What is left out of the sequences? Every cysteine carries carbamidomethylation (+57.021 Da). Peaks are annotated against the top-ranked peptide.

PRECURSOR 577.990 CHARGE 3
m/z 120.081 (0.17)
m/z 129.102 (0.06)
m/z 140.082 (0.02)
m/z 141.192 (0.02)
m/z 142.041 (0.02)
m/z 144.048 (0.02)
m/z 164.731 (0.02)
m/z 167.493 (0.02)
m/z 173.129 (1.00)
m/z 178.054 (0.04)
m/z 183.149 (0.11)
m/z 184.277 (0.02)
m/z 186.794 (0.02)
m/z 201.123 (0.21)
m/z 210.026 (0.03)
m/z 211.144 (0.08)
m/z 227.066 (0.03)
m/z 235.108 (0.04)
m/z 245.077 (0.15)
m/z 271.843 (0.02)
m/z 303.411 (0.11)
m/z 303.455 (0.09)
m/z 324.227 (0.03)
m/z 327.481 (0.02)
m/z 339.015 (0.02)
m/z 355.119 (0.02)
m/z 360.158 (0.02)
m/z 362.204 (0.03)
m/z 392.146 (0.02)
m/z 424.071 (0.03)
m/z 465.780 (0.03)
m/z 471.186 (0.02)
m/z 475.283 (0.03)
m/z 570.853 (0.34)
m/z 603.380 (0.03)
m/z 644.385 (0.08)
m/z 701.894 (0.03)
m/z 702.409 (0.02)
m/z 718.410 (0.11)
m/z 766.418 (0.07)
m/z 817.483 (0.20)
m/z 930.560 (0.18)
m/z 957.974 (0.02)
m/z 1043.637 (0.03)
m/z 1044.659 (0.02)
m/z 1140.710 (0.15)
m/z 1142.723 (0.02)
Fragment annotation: y3 +SQK (362.204) | y4 +L (475.283) | y5 +K (603.380) | y6 +D (718.410) | y7 +V (817.483) | y8 +L (930.560) | y8^2 (465.780) | y9 +L (1043.637) | y10 +P (1140.710) | y10^2 (570.853) | y11^2 +F (644.385) | y12^2 +D (701.894) | y13^2 +E (766.418) | b2 +SL (201.123) | y1-H2O (129.102) | a2 (173.129) | int(PL-CO) (183.149) | int(PL) (211.144) | int(ED-H2O) (227.066) | int(ED) (245.077) | int(PLL) (324.227) | int(EDF) (392.146) | immonium F (120.081)
Ranking:
  SLEDFPLLVDKLSQK (near certain)
Elemental formula: C79H130N18O25 | Calculated mass: 1730.9455 Da | Intensity explained: 82% | Bonds covered: 11 of 14 | Residues the ladder does not order: S1-L2, S13-K15

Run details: The sample was taken from Drosophila virilis. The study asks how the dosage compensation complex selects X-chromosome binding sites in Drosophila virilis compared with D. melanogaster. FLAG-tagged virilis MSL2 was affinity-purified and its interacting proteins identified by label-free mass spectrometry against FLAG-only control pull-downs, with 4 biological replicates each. Sample details: treatment: FLAG-only control pull-down; extract: anti-FLAG affinity purification, on-bead tryptic digest. Digestion protease: trypsin. Instrument: Q Exactive HF (fragmentation by HCD).